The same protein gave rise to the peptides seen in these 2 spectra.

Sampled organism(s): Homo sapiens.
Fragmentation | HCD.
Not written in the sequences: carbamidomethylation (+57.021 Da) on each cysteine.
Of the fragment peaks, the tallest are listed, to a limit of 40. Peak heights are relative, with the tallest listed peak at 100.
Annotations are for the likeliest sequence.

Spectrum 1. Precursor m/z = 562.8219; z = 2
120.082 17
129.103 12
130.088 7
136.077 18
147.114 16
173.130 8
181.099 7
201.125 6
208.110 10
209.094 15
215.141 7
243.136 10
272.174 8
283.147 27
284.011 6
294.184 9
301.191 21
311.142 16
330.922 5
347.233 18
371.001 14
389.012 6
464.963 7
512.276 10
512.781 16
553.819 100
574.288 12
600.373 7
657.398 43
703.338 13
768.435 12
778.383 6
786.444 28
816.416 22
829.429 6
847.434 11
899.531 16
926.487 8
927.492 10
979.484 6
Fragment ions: 147.114 = y1 +K; 347.233 = y3 +SL; 600.373 = y6 +GPV; 657.398 = y7 +G; 786.444 = y8 +E; 899.531 = y9 +I; 129.103 = y1-H2O; 130.088 = y1-NH3; 768.435 = y8-H2O; 208.110 = b2-H2O; 209.094 = b2-NH3; 847.434 = b9-H2O; 553.819 = precursor-H2O++; 173.130 = int SL-CO; 201.125 = int SL; 215.141 = int IE-CO; 243.136 = int IE
Putative peptide: QPIEGGPVSLK [99%]

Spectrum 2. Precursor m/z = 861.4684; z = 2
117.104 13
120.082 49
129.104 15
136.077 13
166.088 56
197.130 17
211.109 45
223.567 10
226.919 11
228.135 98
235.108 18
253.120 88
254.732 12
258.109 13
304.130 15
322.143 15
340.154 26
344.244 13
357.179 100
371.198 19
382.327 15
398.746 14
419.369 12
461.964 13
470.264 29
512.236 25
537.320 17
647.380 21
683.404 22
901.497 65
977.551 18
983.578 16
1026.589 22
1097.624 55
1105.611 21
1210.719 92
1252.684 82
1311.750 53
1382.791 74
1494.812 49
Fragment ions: 166.088 = y1 +F; 253.120 = y2 +S; 340.154 = y3 +S; 512.236 = y5 +TA; 977.551 = y9; 1105.611 = y10 +Q; 1252.684 = y11 +F; 1494.812 = y13 +EL; 228.135 = b2 +VQ; 357.179 = b3 +E; 470.264 = b4 +L; 901.497 = b7 +FQR; 1097.624 = b9 +PV; 1210.719 = b10 +L; 1311.750 = b11 +T; 1382.791 = b12 +A; 235.108 = y2-H2O; 322.143 = y3-H2O; 211.109 = b2-NH3; 647.380 = b11-H2O++; 197.130 = int PV; 258.109 = int QE; 371.198 = int QEL; 120.082 = immonium F
Putative peptide: VQELFQRPVLTASSF [99%]

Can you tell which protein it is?
Fc receptor-like protein 2 (FCRL2, Q96LA5).

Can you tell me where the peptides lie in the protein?
VQELFQRPVLTASSF (102-116), QPIEGGPVSLK (117-127).

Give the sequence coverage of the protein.
26/508 residues (5%).